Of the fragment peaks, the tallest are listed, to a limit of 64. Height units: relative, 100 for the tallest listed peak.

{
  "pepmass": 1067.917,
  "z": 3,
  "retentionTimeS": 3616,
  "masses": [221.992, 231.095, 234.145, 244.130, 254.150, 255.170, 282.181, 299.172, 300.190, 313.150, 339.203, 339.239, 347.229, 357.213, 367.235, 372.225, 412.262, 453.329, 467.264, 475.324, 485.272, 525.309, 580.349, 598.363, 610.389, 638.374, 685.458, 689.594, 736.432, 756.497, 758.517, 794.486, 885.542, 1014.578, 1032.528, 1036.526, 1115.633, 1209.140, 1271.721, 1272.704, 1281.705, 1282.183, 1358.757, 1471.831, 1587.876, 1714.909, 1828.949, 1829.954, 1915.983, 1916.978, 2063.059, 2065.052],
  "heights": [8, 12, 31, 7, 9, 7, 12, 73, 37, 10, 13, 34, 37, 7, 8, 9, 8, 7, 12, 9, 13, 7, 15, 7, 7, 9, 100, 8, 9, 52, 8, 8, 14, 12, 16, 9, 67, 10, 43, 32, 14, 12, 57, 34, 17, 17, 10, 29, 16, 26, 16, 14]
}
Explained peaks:
ion	m/z
internal-TE	231.095
y2	234.145
internal-SGV	244.130
b3-H2O	282.181
internal-LGQ	299.172
b3	300.190
b4-H2O	339.203
internal-PLK	339.239
y3	347.229
b4	357.213
internal-TK(+43.01)V	372.225
b5-H2O	467.264
y4	475.324
b5	485.272
b6-H2O	580.349
b6	598.363
y6	685.458
y14++	736.432
y7	756.497
y8	885.542
y9	1014.578
y10	1115.633
y23-NH3++	1209.140
y12	1271.721
y13	1358.757
y14	1471.831
y17	1714.909
y18	1828.949
y19	1915.983
y19 iso1	1916.978
y20	2063.059
First choice: SVLGQLGITK(+43.01)VFSNGADLSGVTEEAPLKLSK - 99%
Modifications: carbamylation on K10 | Formula: C141H237N37O47 | Share of listed intensity explained: 77% | Backbone bonds with an ion: 19 of 30 | Protein: Alpha-1-antitrypsin (SERPINA1, P01009) | Protein's organism: Homo sapiens | Precursor neutral mass: 3200.729 Da | Order not shown by the fragments: S1-L3, G7-V11, G15-D17, G20-V21, P26-L27, S30-K31

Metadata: The origin of the sample is Homo sapiens. Sample conditions: material: lung tissue; clinical group: lung squamous cell carcinoma tumor; method: label-free LC-MS/MS, Q Exactive, basic reversed-phase fractionation; fraction: bRPLC fraction 06. The protease used was trypsin. Fragmentation was done with HCD.